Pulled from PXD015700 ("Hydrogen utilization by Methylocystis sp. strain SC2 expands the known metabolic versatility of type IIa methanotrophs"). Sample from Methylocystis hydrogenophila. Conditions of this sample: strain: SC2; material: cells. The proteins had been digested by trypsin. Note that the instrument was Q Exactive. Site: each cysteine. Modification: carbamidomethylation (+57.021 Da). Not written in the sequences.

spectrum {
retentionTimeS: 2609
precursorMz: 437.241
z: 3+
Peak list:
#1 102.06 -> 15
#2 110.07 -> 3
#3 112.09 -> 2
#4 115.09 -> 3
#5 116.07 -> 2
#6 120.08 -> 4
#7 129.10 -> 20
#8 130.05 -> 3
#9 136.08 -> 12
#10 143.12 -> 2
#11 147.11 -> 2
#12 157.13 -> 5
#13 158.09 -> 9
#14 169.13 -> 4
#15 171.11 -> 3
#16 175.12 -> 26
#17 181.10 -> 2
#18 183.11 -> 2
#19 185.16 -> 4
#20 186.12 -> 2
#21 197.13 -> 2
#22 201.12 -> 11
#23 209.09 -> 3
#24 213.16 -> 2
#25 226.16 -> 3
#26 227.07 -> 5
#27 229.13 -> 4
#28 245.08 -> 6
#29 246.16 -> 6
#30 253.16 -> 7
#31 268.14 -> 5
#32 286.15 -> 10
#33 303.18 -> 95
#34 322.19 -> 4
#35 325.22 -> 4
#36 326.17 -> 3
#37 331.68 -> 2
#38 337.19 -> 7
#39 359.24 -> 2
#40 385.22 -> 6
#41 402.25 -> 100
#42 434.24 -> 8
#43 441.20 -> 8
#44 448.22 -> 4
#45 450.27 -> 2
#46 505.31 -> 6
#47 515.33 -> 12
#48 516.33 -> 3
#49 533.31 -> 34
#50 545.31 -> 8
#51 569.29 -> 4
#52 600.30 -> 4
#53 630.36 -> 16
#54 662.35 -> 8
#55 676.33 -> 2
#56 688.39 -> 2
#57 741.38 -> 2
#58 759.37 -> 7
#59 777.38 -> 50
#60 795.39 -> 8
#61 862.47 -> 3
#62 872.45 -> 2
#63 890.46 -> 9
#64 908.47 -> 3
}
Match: EPKPVEDIVGAR
Posterior probability: 99%
PTMs: none; Molecular formula: C57H96N16O19; Calculated monoisotopic mass: 1308.7038 Da
Fragment matches: 102.06 a1; 112.09 Imm-R-NH3; 158.09 y1-NH3; 169.13 int. PV-CO; 175.12 y1; 185.16 int. IV-CO; 197.13 int. PV; 209.09 b2-H2O; 213.16 int. IV; 226.16 int. PK; 227.07 int. ED-H2O; 229.13 y2-NH3; 245.08 int. ED; 246.16 y2; 286.15 y3-NH3; 303.18 y3; 325.22 int. KPV; 326.17 int. PVE; 331.68 b6-H2O++; 337.19 b3-H2O; 385.22 y4-NH3; 402.25 y4; 434.24 b4-H2O; 441.20 int. PVED; 515.33 y5; 533.31 b5-H2O; 630.36 y6; 662.35 b6-H2O; 777.38 b7-H2O; 795.39 b7; 890.46 b8-H2O; 908.47 b8